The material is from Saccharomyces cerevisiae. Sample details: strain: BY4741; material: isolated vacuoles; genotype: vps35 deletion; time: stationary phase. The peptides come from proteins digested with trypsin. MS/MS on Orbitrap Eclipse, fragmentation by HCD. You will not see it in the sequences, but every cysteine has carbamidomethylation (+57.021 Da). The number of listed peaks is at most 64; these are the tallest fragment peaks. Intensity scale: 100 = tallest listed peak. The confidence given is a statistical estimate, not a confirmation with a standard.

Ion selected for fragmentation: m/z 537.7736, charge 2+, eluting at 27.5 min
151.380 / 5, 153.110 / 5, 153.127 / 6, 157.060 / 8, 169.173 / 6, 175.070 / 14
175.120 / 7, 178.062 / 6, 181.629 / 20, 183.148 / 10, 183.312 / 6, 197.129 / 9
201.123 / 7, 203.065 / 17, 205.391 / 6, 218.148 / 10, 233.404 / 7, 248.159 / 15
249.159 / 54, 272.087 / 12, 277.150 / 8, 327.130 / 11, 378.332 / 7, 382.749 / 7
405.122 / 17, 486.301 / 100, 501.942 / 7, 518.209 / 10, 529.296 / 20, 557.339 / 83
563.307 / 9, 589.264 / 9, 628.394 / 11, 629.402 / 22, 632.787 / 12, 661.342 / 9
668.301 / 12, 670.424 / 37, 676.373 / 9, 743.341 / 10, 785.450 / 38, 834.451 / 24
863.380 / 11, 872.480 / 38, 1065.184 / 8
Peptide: DSSDLAPTLR (99%)
Theoretical neutral mass: 1073.5353 Da
Error: -2.5 ppm
Explained intensity: 49%
Bond coverage: 6 of 9
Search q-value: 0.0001
Protein: Cell division control protein 24 (CDC24, P11433)
Taxon: Saccharomyces cerevisiae
Identified fragments: 175.070 [a2], 175.120 [y1], 203.065 [b2], 272.087 [b3-18], 405.122 [b4], 486.301 [y4], 518.209 [b5], 557.339 [y5], 670.424 [y6], 785.450 [y7], 872.480 [y8]